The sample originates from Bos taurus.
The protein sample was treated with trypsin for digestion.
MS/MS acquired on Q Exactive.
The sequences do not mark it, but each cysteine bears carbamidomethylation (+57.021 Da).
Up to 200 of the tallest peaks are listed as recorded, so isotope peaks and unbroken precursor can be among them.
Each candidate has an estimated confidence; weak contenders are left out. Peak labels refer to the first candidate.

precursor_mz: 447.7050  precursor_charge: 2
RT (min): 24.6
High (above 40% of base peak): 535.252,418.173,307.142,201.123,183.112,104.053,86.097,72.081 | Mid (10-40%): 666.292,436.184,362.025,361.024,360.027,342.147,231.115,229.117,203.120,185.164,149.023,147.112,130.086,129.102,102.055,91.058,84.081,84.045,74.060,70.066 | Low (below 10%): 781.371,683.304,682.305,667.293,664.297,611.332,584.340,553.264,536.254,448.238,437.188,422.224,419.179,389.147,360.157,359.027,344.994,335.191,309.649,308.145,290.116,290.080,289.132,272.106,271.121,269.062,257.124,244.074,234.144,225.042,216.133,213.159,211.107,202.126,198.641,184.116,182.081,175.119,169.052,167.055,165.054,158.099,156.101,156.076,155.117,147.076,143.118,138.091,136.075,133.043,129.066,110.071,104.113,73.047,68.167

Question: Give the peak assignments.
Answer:
- y1, 147.112
- y2, 307.142
- y3, 436.184
- y4, 535.252
- y5, 666.292
- b2, 229.117
- b3, 360.157
- y1-H2O, 129.102
- y1-NH3, 130.086
- y2-H2O, 289.132
- y2-NH3, 290.116
- y3-H2O, 418.173
- b2-H2O, 211.107
- b3-H2O, 342.147
- a1, 102.055
- a2, 201.123
- int VM-CO, 203.120
- int VM, 231.115
- int EC, 290.080
- int VEC, 389.147
- imm V, 72.081
- imm E-H2O, 84.045
- imm K-NH3, 84.081
- imm M, 104.053
- imm C(cam), 133.043
- a2 isotope, 202.126
- y2 isotope, 308.145
- y3-H2O isotope, 419.179
- y3 isotope, 437.188
- y4 isotope, 536.254
- y5 isotope, 667.293

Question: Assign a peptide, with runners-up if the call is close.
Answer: EVMVECK
Confidence in the match: 99%
Other possibilities: nothing close
Probable co-eluting peptide: IVEMSTSK [z=2] - b2 213.159, y2 234.144, y3 335.191, y4 422.224, y5 553.264, y6 682.305, y7 781.371